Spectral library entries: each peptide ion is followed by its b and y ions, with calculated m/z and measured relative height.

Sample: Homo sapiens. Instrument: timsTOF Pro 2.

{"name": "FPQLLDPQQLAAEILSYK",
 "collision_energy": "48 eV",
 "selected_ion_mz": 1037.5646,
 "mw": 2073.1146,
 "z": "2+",
 "peaks": [[245.128, 1.00, "b2"], [939.493, 0.98, "b8"], [373.187, 0.89, "b3"], [510.292, 0.75, "y4"], [599.355, 0.71, "b5"], [486.271, 0.65, "b4"], [823.456, 0.59, "y7"], [714.382, 0.52, "b6"], [1007.577, 0.41, "y9"], [811.435, 0.18, "b7"], [894.493, 0.18, "y8"], [1475.774, 0.10, "y13"], [1135.636, 0.09, "y10"]]}

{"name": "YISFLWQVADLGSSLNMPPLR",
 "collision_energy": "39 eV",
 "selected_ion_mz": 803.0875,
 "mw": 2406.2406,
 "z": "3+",
 "peaks": [[613.349, 1.00, "y5"], [482.309, 0.81, "y4"], [511.255, 0.59, "b4"], [1014.540, 0.53, "y9"], [727.392, 0.50, "y6"], [1567.779, 0.50, "b14"], [1071.562, 0.49, "y10"], [938.477, 0.45, "b7"], [385.256, 0.34, "y3"], [1299.673, 0.20, "y12"], [1336.694, 0.13, "b11"], [1037.546, 0.09, "b8"], [810.419, 0.08, "b6"]]}

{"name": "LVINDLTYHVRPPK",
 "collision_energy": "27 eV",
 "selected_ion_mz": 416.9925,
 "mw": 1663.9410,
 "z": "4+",
 "peaks": [[367.227, 1.00, "y6(2+)"], [341.218, 0.90, "y3"], [555.314, 0.87, "b5"], [596.388, 0.76, "y5"], [499.283, 0.71, "y8(2+)"], [555.825, 0.70, "y9(2+)"], [497.319, 0.61, "y4"], [448.759, 0.55, "y7(2+)"], [726.902, 0.55, "y12(2+)"], [244.166, 0.54, "y2"], [1110.642, 0.48, "y9"], [733.447, 0.37, "y6"], [997.558, 0.27, "y8"], [670.359, 0.25, "y11(2+)"], [896.510, 0.07, "y7"]]}

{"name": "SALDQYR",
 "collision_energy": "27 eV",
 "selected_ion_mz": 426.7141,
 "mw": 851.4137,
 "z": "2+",
 "peaks": [[581.268, 1.00, "y4"], [338.182, 0.54, "y2"], [694.352, 0.41, "y5"], [515.246, 0.34, "b5"], [765.389, 0.26, "y6"], [466.241, 0.16, "y3"], [678.309, 0.03, "b6"]]}

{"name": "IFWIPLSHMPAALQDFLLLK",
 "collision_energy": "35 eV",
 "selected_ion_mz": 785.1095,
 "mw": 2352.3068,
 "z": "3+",
 "peaks": [[560.323, 1.00, "b4"], [614.869, 0.92, "y11(2+)"], [1047.566, 0.88, "b18(2+)"], [1120.619, 0.79, "y19(2+)"], [1228.730, 0.69, "y11"], [954.045, 0.68, "y17(2+)"], [497.779, 0.67, "b8(2+)"], [989.603, 0.53, "y8"], [1047.084, 0.51, "y18(2+)"], [897.503, 0.50, "y16(2+)"], [447.239, 0.43, "b3"], [876.519, 0.37, "y7"], [748.460, 0.35, "y6"], [261.160, 0.34, "b2"], [1125.591, 0.32, "b9"]]}

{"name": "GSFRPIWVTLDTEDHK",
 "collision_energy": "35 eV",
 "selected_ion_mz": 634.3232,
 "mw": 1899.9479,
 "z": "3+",
 "peaks": [[422.727, 1.00, "b7(2+)"], [658.367, 0.98, "b6"], [284.172, 0.97, "y2"], [622.301, 0.95, "y10(2+)"], [629.289, 0.92, "y5"], [844.446, 0.80, "b7"], [857.400, 0.80, "y7"], [522.785, 0.75, "b9(2+)"], [545.283, 0.68, "b5"], [429.204, 0.66, "y7(2+)"], [878.954, 0.62, "y14(2+)"], [744.316, 0.61, "y6"], [943.515, 0.58, "b8"], [448.230, 0.53, "b4"], [399.199, 0.51, "y3"], [528.241, 0.48, "y4"], [636.840, 0.46, "b11(2+)"], [1243.595, 0.45, "y10"], [1044.562, 0.43, "b9"], [958.448, 0.42, "y8"], [1057.516, 0.27, "y9"], [472.261, 0.15, "b8(2+)"]]}

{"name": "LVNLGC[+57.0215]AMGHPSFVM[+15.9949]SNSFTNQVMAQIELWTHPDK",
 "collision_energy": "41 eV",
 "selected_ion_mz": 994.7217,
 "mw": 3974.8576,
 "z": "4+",
 "peaks": [[742.363, 1.00, "b14(2+)"], [597.299, 0.93, "y5"], [497.308, 0.85, "b5"], [496.251, 0.82, "y4"], [955.975, 0.79, "y16(2+)"], [784.401, 0.72, "y13(2+)"], [1254.577, 0.72, "b23(2+)"], [1150.550, 0.70, "b11"], [569.798, 0.68, "y9(2+)"], [1483.719, 0.67, "b14"], [1025.505, 0.65, "y8"], [1141.014, 0.63, "b21(2+)"], [327.203, 0.60, "b3"], [1083.992, 0.58, "b20(2+)"], [1173.563, 0.56, "y20(2+)"], [440.287, 0.54, "b4"], [916.418, 0.50, "b17(2+)"], [1130.047, 0.46, "y19(2+)"], [657.339, 0.45, "b6"], [734.866, 0.45, "y12(2+)"], [1029.509, 0.41, "y17(2+)"], [359.193, 0.40, "y3"], [619.294, 0.34, "b12(2+)"], [783.378, 0.32, "y6"], [1138.589, 0.32, "y9"], [1266.648, 0.25, "y10"], [669.346, 0.07, "y11(2+)"]]}

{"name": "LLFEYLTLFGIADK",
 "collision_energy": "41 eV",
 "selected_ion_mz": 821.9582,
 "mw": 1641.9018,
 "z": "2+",
 "peaks": [[650.351, 1.00, "y6"], [333.177, 0.90, "y3"], [1269.672, 0.85, "y11"], [666.350, 0.77, "b5"], [977.567, 0.71, "y9"], [779.434, 0.62, "b6"], [763.435, 0.57, "y7"], [446.261, 0.44, "y4"], [503.286, 0.42, "b4"], [993.566, 0.41, "b8"], [503.282, 0.39, "y5"], [880.482, 0.38, "b7"], [864.483, 0.35, "y8"], [1140.630, 0.32, "y10"], [1416.741, 0.27, "y12"], [1140.634, 0.21, "b9"], [374.244, 0.17, "b3"]]}